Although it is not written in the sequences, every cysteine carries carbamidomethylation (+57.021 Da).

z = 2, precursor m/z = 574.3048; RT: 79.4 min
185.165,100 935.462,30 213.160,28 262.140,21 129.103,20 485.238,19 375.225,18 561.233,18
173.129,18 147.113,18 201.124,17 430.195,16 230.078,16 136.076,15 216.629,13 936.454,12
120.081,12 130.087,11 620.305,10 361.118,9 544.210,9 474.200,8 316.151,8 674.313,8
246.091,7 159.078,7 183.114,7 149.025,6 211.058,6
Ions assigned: y1 at 147.113; y2 at 262.140; y3 at 375.225; y5 at 620.305; y8 at 935.462; b2 at 213.160; y1-H2O at 129.103; y1-NH3 at 130.087; a2 at 185.165; internal SL-CO at 173.129; internal SL-H2O at 183.114; internal SL at 201.124; internal DN at 230.078; internal NM at 246.091; internal SLD at 316.151; internal DNM at 361.118; internal SLDN at 430.195; internal LDNM at 474.200
Peptide: IVSLDNMIDK
Assignment confidence: 0.99
PTMs: none | Mass error: -0.4 ppm | Backbone bonds with an ion: 5 of 9 | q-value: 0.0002 | Protein match: PTS system EIIB component (PMI1776, B4EZE4) | Residues: 69-78 | Taxon: Proteus mirabilis | Order taken from the database: I1-V2, S3-D5, N6-M7

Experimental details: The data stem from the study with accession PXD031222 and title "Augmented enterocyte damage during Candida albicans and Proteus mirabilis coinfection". Species listed for the study: Candida albicans and Proteus mirabilis HI4320. Sample conditions: strain: HI4320; medium: KBM cell culture medium; treatment: none (unconditioned medium); time: 5 h. The sample was digested using trypsin. Tandem mass spectra were obtained on Q Exactive HF.